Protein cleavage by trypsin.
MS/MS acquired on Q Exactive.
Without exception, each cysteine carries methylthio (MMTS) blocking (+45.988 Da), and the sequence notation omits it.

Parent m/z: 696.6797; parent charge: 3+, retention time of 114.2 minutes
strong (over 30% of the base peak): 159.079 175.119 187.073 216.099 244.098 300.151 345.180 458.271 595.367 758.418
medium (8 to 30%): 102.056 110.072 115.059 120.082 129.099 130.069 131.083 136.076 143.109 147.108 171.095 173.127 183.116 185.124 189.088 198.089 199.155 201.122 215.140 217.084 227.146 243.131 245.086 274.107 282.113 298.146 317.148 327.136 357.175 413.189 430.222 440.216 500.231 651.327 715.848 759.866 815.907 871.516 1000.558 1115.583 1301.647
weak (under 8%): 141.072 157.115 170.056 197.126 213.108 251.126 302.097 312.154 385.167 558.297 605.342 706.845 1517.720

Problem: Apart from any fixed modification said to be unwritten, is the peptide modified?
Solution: The answer is no.

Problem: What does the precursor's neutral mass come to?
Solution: Multiplying (m/z − 1.00728) by 3 gives a neutral mass of 2087.017 Da.

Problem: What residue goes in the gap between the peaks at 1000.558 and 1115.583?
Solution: Observed difference: 115.025. Matching residue: aspartate (D). Residue mass: 115.027.

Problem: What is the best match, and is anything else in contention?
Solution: TGGELISEGEDELYHLGIR
Match confidence: 99%

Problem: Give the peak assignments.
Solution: {"102.056": "E immonium", "110.072": "H immonium", "131.083": "a2", "136.076": "Y immonium", "175.119": "y1", "198.089": "b3-H2O", "216.099": "b3", "302.097": "int. GED", "357.175": "int. GGEL", "440.216": "b5-H2O", "558.297": "y9++", "595.367": "y5", "651.327": "y11++", "706.845": "y12-H2O++", "715.848": "y12++", "815.907": "y14++", "871.516": "y7", "1000.558": "y8", "1115.583": "y9", "1301.647": "y11", "1517.720": "y13"}

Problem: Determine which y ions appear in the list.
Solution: y1, y5, y7, y8, y9, y11, y12, y13 and y14.